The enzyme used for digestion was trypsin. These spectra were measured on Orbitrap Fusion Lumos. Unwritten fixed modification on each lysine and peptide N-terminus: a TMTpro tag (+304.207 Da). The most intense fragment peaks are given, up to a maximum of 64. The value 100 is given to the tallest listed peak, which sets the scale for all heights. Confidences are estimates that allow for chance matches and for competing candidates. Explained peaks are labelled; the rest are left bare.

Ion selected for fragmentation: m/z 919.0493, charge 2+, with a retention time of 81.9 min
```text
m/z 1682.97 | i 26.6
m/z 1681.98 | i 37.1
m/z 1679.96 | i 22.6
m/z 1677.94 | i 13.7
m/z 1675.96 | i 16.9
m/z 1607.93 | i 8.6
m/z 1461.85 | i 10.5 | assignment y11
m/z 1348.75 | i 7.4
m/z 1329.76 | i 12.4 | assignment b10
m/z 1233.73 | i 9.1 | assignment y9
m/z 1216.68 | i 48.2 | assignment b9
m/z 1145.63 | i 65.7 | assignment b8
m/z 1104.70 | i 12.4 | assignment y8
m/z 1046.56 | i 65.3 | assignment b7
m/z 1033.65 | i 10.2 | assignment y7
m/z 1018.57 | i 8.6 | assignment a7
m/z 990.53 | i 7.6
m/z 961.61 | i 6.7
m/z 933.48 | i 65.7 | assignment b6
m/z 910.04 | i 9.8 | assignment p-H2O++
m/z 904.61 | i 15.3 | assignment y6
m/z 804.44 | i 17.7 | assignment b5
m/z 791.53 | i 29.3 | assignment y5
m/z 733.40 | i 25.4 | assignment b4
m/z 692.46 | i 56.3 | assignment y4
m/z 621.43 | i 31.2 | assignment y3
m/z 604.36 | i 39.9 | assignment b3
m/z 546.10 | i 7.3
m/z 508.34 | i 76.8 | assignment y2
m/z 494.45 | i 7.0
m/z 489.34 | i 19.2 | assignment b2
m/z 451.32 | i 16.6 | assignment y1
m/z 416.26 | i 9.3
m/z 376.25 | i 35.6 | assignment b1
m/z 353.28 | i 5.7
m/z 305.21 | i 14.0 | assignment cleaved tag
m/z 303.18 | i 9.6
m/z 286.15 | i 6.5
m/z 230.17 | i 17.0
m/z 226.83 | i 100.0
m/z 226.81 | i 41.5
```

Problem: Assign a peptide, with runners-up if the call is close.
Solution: AIDEAELVALGK
Conf.: confident
Not ruled out: none close